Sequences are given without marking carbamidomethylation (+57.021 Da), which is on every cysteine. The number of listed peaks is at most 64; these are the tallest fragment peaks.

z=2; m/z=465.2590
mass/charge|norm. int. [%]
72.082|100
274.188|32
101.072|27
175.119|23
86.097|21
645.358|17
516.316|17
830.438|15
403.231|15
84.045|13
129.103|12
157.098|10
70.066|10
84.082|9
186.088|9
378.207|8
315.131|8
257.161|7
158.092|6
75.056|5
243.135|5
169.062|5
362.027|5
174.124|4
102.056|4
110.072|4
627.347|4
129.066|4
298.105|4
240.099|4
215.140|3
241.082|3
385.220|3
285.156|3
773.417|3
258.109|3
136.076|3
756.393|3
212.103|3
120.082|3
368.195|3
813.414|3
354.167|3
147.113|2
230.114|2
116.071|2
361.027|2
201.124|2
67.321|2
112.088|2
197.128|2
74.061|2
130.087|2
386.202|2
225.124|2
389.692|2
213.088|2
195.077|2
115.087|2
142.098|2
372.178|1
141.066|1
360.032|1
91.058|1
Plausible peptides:
* VGQEIEVR	0.90
* QGEVIDIR	0.05
PTMs: none | Calculated mass: 928.4978 Da | Intensity explained: 81% | Residues whose order the peaks leave open: none
Ion assignments under the best match:
175.119	y1 +R
274.188	y2 +V
403.231	y3 +E
516.316	y4 +I
645.358	y5 +E
773.417	y6 +Q
830.438	y7 +G
157.098	b2 +VG
285.156	b3 +Q
158.092	y1-NH3
385.220	y3-H2O
386.202	y3-NH3
627.347	y5-H2O
756.393	y6-NH3
378.207	y6-H2O²⁺
813.414	y7-NH3
129.103	a2
257.161	a3
186.088	internal GQ
215.140	internal EI-CO
225.124	internal EI-H2O
230.114	internal QE-CO
240.099	internal QE-H2O
243.135	internal EI
258.109	internal QE
315.131	internal GQE
354.167	internal EIE-H2O
372.178	internal EIE
72.082	V immonium
84.045	E-H2O immonium
86.097	L/I immonium
101.072	Q immonium
102.056	E immonium
112.088	R-NH3 immonium

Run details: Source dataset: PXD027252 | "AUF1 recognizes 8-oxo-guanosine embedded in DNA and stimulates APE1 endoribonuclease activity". Sample organism: Homo sapiens. Cleaved with trypsin. Precursors were fragmented using HCD; instrument: Q Exactive.